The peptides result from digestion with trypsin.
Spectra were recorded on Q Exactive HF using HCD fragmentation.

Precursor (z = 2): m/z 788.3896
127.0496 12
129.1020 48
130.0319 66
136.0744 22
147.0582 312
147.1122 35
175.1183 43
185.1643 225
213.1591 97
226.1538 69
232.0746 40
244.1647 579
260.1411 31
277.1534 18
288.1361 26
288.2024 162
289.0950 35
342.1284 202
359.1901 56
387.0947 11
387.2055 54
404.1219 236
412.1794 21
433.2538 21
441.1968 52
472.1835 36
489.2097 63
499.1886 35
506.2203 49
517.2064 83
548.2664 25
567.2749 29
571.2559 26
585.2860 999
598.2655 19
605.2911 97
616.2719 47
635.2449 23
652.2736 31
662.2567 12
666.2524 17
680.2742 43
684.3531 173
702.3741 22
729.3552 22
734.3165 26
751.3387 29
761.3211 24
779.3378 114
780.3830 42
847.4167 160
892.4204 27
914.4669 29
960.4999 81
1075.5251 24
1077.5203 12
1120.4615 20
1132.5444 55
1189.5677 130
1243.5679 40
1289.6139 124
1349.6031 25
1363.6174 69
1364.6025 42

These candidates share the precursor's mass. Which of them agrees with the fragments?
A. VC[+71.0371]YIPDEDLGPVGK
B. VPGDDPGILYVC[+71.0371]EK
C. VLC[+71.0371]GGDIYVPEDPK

The answer is C, VLC[+71.0371]GGDIYVPEDPK.

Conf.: 99%
Fragment ions:
129.1020  y1-H2O+
136.0744  imm. Y
147.1122  y1+
185.1643  a2+
213.1591  b2+
226.1538  y2-H2O+
232.0746  int C[+71.0371]G
244.1647  y2+
260.1411  int LC[+71.0371]-CO
277.1534  int IY
288.1361  int LC[+71.0371]
289.0950  int C[+71.0371]GG
342.1284  int PED
359.1901  y3+
387.2055  b3+
404.1219  int C[+71.0371]GGD
441.1968  int VPED
567.2749  y5-H2O+
585.2860  y5+
598.2655  b6-H2O+
616.2719  b6+
684.3531  y6+
729.3552  b7+
847.4167  y7+
892.4204  b8+
960.4999  y8+
1075.5251  y9+
1132.5444  y10+
1189.5677  y11+
1363.6174  y12+